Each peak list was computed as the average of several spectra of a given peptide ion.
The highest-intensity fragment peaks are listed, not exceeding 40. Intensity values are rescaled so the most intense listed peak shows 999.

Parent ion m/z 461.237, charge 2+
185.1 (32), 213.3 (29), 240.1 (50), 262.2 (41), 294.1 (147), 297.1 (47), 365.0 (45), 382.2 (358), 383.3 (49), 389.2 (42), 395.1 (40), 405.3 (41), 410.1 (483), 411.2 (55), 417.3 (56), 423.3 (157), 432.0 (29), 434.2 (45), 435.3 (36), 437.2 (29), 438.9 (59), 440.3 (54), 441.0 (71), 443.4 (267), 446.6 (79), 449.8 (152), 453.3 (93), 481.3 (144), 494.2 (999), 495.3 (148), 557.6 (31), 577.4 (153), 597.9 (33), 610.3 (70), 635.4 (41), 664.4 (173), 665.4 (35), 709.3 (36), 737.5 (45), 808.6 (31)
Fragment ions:
y2: 294.1
y3: 423.3
y4: 494.2
y6: 664.4
y3-18: 405.3
b2-18: 240.1
b3-18: 297.1
b4-18: 410.1
b5-18: 481.3
b6-18: 610.3
y4 M+1: 495.3
y6 M+1: 665.4
Assignment: EQGIAEFK
Posterior probability: 99%
Modifications: none
Bonds covered: 4 of 7
Taxon: Escherichia coli

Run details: Organism of origin: Escherichia coli. How were the ions fragmented? By CID. Expect fragment mass errors of up to 0.5 m/z.